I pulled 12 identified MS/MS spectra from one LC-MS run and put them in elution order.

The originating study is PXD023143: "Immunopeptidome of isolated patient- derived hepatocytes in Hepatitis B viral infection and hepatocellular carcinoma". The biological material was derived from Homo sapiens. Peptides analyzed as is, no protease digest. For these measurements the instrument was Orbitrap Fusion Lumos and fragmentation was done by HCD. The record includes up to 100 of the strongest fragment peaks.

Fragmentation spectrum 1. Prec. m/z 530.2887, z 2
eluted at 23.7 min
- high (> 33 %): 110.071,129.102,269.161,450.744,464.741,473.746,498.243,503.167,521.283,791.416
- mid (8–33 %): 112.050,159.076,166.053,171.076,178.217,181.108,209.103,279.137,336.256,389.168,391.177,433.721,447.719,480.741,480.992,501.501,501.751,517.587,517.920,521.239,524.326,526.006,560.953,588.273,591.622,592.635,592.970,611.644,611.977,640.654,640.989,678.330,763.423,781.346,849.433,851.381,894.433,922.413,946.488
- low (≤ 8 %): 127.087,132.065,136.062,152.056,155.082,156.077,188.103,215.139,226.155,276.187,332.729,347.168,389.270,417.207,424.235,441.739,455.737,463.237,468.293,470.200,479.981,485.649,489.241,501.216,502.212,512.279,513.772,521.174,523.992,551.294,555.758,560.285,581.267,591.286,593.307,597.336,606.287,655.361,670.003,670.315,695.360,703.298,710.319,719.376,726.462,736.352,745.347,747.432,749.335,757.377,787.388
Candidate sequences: {"LPTREGHHL": 0.99}
Formula: C46H74N16O13
Bond coverage: 6 of 8
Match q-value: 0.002
Taxon: Homo sapiens
Precursor neutral mass: 1058.563 Da
Peaks accounted for:
b7	791.42
y8^2	473.75
imm. H	110.07
b8^2	464.74
p-18^2	521.28
y2	269.16
y8	946.49
a7	763.42
y7	849.43
int(PTREGH)	678.33
b5	597.34
b4	468.29
b8-18^2	455.74
y4	463.24
Probable second peptide in the scan: HADEKEALM[Oxidation], charge 2, m/z 530.24; its peaks: y1 166.05, b2 209.10, y2 279.14, b5 581.27, y6 736.35, b7 781.35, y7 851.38, b8 894.43, y8 922.41

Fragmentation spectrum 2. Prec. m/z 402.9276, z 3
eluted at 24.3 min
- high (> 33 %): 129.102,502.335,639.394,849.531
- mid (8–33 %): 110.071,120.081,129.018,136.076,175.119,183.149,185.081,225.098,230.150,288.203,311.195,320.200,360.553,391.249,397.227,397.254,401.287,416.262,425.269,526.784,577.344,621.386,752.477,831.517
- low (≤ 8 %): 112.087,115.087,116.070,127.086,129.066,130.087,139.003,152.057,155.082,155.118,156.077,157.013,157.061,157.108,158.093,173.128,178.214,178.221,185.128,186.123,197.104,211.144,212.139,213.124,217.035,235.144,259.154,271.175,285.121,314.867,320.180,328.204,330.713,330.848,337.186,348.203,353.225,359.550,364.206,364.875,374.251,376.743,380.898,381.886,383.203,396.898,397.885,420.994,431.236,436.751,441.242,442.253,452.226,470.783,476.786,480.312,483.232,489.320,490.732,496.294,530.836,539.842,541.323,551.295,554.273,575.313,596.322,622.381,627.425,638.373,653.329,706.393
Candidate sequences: {"KTKPIHTIIR": 0.99}
Formula: C55H99N17O13
Bond coverage: 9 of 9
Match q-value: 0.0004
Taxon: Homo sapiens
Precursor neutral mass: 1205.761 Da
Peaks accounted for:
y7	849.53
y4	502.34
y5	639.39
y5^2	320.20
y1	175.12
y7^2	425.27
imm. H	110.07
y7-18^2	416.26
y5-18^2	311.20
int(PI-28)	183.15
y7-18	831.52
y5-18	621.39
p-17^3	397.25
b2	230.15
y6	752.48
y2	288.20
y3	401.29
y8-18^2	480.31
y1-17	158.09
y9^2	539.84
int(PIH)	348.20
y2-17	271.18
int(PI)	211.14
y8^2	489.32
b2-18	212.14
imm. R-17	112.09
y9-18^2	530.84
y1-18	157.11
b2-17	213.12
y6^2	376.74
b6^2	353.23

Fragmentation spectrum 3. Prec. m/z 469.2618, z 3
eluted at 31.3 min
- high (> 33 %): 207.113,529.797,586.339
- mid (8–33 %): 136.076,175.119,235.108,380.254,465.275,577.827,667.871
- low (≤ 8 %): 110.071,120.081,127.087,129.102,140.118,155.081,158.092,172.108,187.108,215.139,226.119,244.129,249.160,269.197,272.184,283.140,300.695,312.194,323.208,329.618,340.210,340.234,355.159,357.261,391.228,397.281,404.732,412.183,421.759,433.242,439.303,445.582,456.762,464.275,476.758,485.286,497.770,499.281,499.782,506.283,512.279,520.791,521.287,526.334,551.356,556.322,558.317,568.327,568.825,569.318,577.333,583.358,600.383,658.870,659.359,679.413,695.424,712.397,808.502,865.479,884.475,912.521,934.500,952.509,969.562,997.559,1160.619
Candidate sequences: {"AYLESKRFVHR": 0.99}
Formula: C64H100N20O16
Bond coverage: 7 of 10
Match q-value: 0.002
Taxon: Homo sapiens
Precursor neutral mass: 1404.764 Da
Peaks accounted for:
y9^2	586.34
y8^2	529.80
a2	207.11
imm. Y	136.08
y10^2	667.87
y7^2	465.28
y1	175.12
b2	235.11
y9-17^2	577.83
y8-17^2	521.29
y8-18^2	520.79
y9^3	391.23
y10^3	445.58
y10-17^2	659.36
y9-18^2	577.33
y4	558.32
imm. H	110.07
y7-17^2	456.76
y7-17	912.52
imm. F	120.08
y10-18^2	658.87
y6^2	421.76
y1-17	158.09

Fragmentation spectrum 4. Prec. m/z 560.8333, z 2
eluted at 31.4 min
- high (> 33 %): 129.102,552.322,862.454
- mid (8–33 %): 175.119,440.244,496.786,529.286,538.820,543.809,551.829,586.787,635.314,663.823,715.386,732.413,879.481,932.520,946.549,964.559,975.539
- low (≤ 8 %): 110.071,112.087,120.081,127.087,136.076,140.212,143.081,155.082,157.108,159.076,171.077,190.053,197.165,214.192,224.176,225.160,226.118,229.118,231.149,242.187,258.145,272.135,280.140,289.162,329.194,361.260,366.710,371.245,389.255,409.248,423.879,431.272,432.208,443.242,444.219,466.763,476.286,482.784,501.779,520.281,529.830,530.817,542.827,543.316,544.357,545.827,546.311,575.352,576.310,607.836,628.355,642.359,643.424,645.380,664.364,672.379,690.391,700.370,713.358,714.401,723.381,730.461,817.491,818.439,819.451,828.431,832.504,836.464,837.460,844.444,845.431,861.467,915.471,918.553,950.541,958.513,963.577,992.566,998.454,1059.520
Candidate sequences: {"KLFSVTRNR": 0.99}
Formula: C49H85N17O13
Bond coverage: 7 of 8
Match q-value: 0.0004
Taxon: Homo sapiens
Precursor neutral mass: 1119.652 Da
Peaks accounted for:
p-17^2	552.32
y7-17	862.45
p-18^2	551.83
y7	879.48
y4-17	529.29
y7^2	440.24
y8-17	975.54
y6-17	715.39
y8^2	496.79
y1	175.12
y6	732.41
b8	946.55
y8	992.57
b2	242.19
y4	546.31
y5	645.38
b3	389.26
y5-17	628.36
imm. R-17	112.09
b2-18	224.18
y2	289.16
b7	832.50
b2-17	225.16
b3-18	371.25
y6^2	366.71
a8	918.55
y1-18	157.11
a2	214.19
y2-17	272.14
b5	575.35
y7-18	861.47
a3	361.26
imm. F	120.08
y6-18	714.40
b4	476.29

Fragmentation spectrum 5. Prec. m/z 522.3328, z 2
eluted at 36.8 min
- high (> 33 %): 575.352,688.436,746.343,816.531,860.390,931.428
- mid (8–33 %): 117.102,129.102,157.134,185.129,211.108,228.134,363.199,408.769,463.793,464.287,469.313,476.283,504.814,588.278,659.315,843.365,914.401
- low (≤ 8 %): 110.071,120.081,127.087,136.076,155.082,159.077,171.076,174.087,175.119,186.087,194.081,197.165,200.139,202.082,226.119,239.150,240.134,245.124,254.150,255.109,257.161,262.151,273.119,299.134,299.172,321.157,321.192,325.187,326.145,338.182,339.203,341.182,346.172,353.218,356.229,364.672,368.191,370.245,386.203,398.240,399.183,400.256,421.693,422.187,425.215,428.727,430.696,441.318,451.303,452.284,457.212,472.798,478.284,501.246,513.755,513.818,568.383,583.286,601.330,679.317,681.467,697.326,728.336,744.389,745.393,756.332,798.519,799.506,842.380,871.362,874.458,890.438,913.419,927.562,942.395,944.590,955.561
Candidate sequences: {"VQKLVLTSR": 0.99}
Formula: C46H86N14O13
Bond coverage: 8 of 8
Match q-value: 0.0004
Taxon: Homo sapiens
Precursor neutral mass: 1042.651 Da
Peaks accounted for:
y7	816.53
y6	688.44
y5	575.35
b2	228.13
y7^2	408.77
y4	476.28
y8-17^2	464.29
y8-18^2	463.79
b2-17	211.11
b4	469.31
y3	363.20
y8^2	472.80
b3	356.23
b4-18	451.30
y8	944.59
y7-17^2	400.26
p-17^2	513.82
y1	175.12
b5	568.38
a2	200.14
b4-17	452.28
y8-17	927.56
y2	262.15
y7-17	799.51
int(QK)	257.16
b3-17	339.20
y7-18	798.52
y3-17	346.17
b6	681.47
y2-17	245.12
a4	441.32
int(QKL)	370.25
Probable second peptide in the scan: IANSASYRY, charge 2, m/z 522.76; its peaks: b2 185.13, b3 299.17, y2 338.18, b4 386.20, y3 501.25, y4 588.28, y5 659.32, y6 746.34, y7 860.39, y8 931.43

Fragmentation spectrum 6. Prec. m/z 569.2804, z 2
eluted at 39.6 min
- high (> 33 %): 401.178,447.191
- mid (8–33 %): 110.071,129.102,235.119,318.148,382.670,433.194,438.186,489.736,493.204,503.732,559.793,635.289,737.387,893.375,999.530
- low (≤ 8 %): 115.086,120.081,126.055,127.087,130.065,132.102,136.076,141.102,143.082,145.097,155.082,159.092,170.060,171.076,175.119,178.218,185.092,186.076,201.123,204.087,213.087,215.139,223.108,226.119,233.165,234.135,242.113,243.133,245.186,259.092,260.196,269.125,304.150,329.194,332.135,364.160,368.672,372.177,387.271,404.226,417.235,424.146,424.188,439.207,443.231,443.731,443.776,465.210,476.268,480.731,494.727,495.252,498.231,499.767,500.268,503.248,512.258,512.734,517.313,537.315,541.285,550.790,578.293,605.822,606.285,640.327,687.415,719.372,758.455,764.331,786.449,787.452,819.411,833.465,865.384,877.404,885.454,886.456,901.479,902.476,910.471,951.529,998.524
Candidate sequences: {"ERDPHEEIL": 0.95}
Formula: C48H76N14O18
Bond coverage: 6 of 8
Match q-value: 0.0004
Taxon: Homo sapiens
Precursor neutral mass: 1136.546 Da
Peaks accounted for:
b7^2	447.19
b3	401.18
b6^2	382.67
b8^2	503.73
int(PHEE)	493.20
b7	893.38
b5	635.29
int(PH)	235.12
imm. H	110.07
b7-18^2	438.19
y6	737.39
b5^2	318.15
int(PHEEI)	606.29
b6	764.33
y2	245.19
int(EE)	259.09
y1	132.10
int(PHE)	364.16
b2-17	269.13
int(DP)	213.09
b8-18^2	494.73
int(EI-28)	215.14
int(DP-28)	185.09
int(EI)	243.13
y6-18	719.37
a7	865.38
b4	498.23
y5	640.33
int(EEI)	372.18

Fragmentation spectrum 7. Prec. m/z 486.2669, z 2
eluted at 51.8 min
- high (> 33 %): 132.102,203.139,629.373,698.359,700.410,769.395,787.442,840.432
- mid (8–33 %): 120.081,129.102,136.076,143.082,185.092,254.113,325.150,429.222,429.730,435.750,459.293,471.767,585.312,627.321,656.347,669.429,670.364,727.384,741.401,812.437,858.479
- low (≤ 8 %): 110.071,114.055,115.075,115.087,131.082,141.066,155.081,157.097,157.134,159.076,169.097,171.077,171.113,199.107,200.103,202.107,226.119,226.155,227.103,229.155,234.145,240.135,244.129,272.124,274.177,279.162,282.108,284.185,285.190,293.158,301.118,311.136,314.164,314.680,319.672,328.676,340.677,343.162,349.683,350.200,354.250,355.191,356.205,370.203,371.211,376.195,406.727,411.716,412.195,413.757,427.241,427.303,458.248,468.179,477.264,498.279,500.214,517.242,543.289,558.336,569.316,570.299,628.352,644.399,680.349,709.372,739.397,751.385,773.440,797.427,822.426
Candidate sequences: {"[Acetyl]-AASAARGAAAL": 0.99}
Formula: C40H70N14O14
Bond coverage: 10 of 10
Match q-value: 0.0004
Taxon: Homo sapiens
Precursor neutral mass: 970.519 Da
Peaks accounted for:
b9	769.40
b10	840.43
y1	132.10
y9	787.44
y8	700.41
y7	629.37
y2	203.14
b8	698.36
a9	741.40
a10	812.44
b2	185.09
b3-18	254.11
y10	858.48
a8	670.36
b4-18	325.15
b7	627.32
int(AA)	143.08
b6	570.30
y6	558.34
b3	272.12
b9-18	751.39
int(AA-28)	115.09
b1	114.06
b9-18^2	376.20
b10-18	822.43
b8^2	349.68
int(AS)	159.08
int(AARG)	356.21
int(AS-28)	131.08
a3	244.13
a2	157.10
b7^2	314.16
int(GAA)	200.10
p-18^2	477.26
b4	343.16
b8-18	680.35
b8-18^2	340.68
int(AS-18)	141.07
y3	274.18
b10-18^2	411.72

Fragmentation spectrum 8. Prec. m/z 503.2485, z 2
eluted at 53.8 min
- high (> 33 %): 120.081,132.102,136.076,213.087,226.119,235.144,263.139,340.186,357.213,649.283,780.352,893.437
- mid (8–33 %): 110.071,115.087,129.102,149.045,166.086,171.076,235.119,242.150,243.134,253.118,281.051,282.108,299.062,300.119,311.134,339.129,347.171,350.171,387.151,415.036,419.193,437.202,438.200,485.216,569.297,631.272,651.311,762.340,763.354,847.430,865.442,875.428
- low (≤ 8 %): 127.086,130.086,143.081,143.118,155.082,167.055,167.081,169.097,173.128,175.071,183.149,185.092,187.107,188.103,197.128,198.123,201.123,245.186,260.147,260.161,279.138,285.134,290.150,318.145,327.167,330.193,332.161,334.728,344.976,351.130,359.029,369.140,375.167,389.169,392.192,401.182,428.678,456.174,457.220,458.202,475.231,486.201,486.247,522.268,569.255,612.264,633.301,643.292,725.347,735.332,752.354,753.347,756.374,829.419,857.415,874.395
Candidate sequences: {"YVSSPDPQL": 0.99}
Formula: C45H68N10O16
Bond coverage: 6 of 8
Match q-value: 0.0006
Taxon: Homo sapiens
Precursor neutral mass: 1004.482 Da
Peaks accounted for:
a2	235.14
y3	357.21
imm. Y	136.08
y3-17	340.19
b2	263.14
b6	649.28
y1	132.10
y5	569.30
int(SSPD)	387.15
b4-18	419.19
int(SPD-18)	282.11
int(SPD)	300.12
int(PDPQ)	438.20
b4	437.20
y2-17	243.13
b6-18	631.27
b3	350.17
y2-18	242.15
b3-18	332.16
b8	874.40
y2	260.16
y7-18	725.35

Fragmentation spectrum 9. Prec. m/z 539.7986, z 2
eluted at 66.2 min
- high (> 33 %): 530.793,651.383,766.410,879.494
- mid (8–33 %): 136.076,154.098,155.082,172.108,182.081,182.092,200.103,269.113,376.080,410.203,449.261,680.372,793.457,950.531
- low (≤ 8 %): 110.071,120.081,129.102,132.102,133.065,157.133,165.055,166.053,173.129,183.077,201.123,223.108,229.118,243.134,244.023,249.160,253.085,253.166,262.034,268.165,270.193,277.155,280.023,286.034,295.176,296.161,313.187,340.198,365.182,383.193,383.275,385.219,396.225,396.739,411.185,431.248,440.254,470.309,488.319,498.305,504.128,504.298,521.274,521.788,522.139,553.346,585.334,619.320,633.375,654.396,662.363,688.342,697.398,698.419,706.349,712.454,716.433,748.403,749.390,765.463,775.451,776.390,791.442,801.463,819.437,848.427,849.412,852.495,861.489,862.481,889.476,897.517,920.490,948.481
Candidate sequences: {"QALDIRLSY": 0.99}
Formula: C48H79N13O15
Bond coverage: 7 of 8
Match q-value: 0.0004
Taxon: Homo sapiens
Precursor neutral mass: 1077.583 Da
Peaks accounted for:
p-18^2	530.79
y5	651.38
y6	766.41
y7	879.49
y8	950.53
y1	182.08
b2-18	182.09
b4-18	410.20
a2	172.11
imm. Y	136.08
b6-17	680.37
b8^2	449.26
y2	269.11
b2	200.10
b7-17	793.46
b4-17	411.19
b3-17	296.16
int(LD)	229.12
y7^2	440.25
int(LS)	201.12
b3-18	295.18
b2-17	183.08
b3	313.19
int(IRLS)	470.31
b6-18^2	340.20
y6-18	748.40
int(DIR)	385.22
b7-18^2	396.74
int(IR)	270.19
int(LDIR)	498.31
y7-18	861.49
int(IRL)	383.28
b8	897.52
y5-18	633.38
int(LS-28)	173.13
y6-17	749.39
y7-18^2	431.25
y4-17	521.27
b6	697.40
Probable second peptide in the scan: YRIGESIEL, charge 2, m/z 540.29; its peaks: y1 132.10, b5 619.32, b6 706.35, b7 819.44, b8 948.48

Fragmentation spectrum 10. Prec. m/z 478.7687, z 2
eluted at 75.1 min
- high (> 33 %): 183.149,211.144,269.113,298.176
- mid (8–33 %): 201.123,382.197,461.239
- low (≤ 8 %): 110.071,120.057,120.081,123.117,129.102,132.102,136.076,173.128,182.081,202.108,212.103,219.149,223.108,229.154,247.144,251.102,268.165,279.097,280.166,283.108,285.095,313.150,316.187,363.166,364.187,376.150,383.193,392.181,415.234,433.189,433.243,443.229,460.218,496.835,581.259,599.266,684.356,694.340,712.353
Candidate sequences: {"LPAVDSEIL": 0.90}
Formula: C43H73N9O15
Bond coverage: 3 of 8
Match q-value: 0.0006
Taxon: Homo sapiens
Precursor neutral mass: 955.523 Da
Peaks accounted for:
a2	183.15
b2	211.14
y1	132.10
b7	712.35
int(PAVD)	383.19
b7-18	694.34
int(PAV)	268.17
int(PAVDSE)	599.27
a7	684.36

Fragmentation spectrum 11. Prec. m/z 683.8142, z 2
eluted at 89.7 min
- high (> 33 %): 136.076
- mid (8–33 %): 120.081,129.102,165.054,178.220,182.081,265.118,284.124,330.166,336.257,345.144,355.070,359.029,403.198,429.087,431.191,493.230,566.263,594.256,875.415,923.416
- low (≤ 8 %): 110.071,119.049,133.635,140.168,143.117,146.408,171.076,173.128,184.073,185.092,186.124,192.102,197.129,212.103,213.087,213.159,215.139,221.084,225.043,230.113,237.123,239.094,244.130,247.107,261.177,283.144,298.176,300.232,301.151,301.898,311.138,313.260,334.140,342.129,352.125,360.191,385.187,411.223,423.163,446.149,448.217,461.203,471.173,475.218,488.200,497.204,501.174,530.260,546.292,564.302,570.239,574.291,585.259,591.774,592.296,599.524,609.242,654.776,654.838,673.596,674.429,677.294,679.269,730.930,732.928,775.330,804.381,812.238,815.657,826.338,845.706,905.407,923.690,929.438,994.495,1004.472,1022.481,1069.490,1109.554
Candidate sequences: {"YTLDVPDAFYY": 0.99}
Formula: C67H87N11O20
Bond coverage: 7 of 10
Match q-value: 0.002
Taxon: Homo sapiens
Precursor neutral mass: 1365.614 Da
Peaks accounted for:
imm. Y	136.08
imm. F	120.08
y2	345.14
y1	182.08
int(PDA)	284.12
int(PDAF)	431.19
b4	493.23
int(PDAFY)	594.26
b8	875.42
b2	265.12
int(TLD)	330.17
a2	237.12
b5	592.30
y6	775.33
b5-18	574.29
a5	564.30
b9	1022.48
b9-18	1004.47
int(DAF)	334.14
b4-18	475.22
b2-18	247.11
b3-18	360.19
b7	804.38
int(DAFY)	497.20

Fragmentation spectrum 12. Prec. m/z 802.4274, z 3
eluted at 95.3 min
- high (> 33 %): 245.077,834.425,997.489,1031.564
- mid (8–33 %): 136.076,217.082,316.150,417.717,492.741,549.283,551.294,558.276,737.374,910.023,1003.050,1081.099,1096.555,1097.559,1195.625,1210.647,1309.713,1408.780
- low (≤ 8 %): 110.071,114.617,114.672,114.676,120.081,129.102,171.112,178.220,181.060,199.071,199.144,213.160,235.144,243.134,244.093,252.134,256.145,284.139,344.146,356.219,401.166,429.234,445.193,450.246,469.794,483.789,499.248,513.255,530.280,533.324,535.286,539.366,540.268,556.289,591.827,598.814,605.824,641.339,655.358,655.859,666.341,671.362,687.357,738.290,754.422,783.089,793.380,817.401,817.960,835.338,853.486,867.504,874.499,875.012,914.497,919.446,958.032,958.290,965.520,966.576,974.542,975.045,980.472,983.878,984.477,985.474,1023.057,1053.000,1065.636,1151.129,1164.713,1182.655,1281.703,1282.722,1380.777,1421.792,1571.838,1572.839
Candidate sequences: {"DEVGGEALGRLLVVYPWTQRF": 0.99}
Formula: C111H169N29O31
Bond coverage: 16 of 20
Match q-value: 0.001
Precursor neutral mass: 2404.260 Da
Peaks accounted for:
y6	834.43
y18^2	1031.56
b2	245.08
y7	997.49
b11	1097.56
y8	1096.56
a2	217.08
y19^2	1081.10
b13	1309.71
y6^2	417.72
b12	1210.65
y15^2	910.02
b14	1408.78
y17^2	1003.05
imm. Y	136.08
y5	737.37
y9	1195.63
a3	316.15
y4	551.29
b11^2	549.28
b10^2	492.74
b12^2	605.82
y7^2	499.25
b15+i	1572.84
y13^2	817.96
b15	1571.84
y6-17	817.40
a14	1380.78
b3	344.15
b10+i	985.47
y14^2	874.50
b10	984.48
imm. F	120.08
y16^2	974.54
b13^2+i	655.86
b13^2	655.36
int(GGE)	244.09
y3	450.25
int(PW)	284.14
y18-17^2	1023.06
b4	401.17
int(LG)	171.11
int(VV)	199.14
int(PW-28)	256.15
y11	1421.79
int(LV)	213.16